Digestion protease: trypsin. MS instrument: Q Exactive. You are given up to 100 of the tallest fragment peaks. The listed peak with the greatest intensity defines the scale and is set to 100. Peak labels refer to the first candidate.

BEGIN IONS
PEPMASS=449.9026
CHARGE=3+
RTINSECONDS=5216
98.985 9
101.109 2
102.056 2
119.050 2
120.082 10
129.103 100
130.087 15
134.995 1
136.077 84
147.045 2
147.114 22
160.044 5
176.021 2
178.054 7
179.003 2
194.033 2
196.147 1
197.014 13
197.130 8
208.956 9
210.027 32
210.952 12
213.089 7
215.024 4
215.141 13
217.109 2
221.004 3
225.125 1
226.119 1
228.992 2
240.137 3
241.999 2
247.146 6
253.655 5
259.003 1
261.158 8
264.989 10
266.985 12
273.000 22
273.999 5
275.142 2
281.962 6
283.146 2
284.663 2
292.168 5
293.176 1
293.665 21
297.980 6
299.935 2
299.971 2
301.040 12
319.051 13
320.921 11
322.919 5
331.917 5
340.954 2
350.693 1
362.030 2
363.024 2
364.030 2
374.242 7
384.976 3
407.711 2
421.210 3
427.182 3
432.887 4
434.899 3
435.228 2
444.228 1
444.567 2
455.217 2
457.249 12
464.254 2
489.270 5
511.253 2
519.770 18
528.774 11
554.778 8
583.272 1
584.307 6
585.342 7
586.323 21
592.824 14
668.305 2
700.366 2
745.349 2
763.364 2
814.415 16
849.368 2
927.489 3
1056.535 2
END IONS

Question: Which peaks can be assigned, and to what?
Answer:
* 147.114 = y1
* 457.249 = y3
* 585.342 = y4
* 293.176 = y4++
* 700.366 = y5
* 350.693 = y5++
* 814.415 = y6
* 407.711 = y6++
* 927.489 = y7
* 464.254 = y7++
* 1056.535 = y8
* 528.774 = y8++
* 592.824 = y9++
* 292.168 = b2
* 421.210 = b3
* 763.364 = b6
* 129.103 = y1-H2O
* 130.087 = y1-NH3
* 284.663 = y4-NH3++
* 519.770 = y8-H2O++
* 584.307 = y9-NH3++
* 275.142 = b2-NH3
* 745.349 = b6-H2O
* 444.228 = precursor-NH3+++
* 101.109 = Imm-K
* 102.056 = Imm-E
* 120.082 = Imm-F
* 136.077 = Imm-Y

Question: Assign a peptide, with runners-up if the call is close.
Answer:
#1 YKEINDKYFK 99%

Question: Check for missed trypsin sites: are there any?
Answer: 2 found, after K2 and K7.

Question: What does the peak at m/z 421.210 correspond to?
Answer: The ion at m/z 421.210 is b3, corresponding to the first 3 residues (YKE), charge 1+.

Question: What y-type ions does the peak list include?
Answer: y1, y3, y4, y5, y6, y7, y8 and y9.

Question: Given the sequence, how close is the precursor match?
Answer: Referenced to the computed m/z of 449.9030, the error is -0.8 ppm.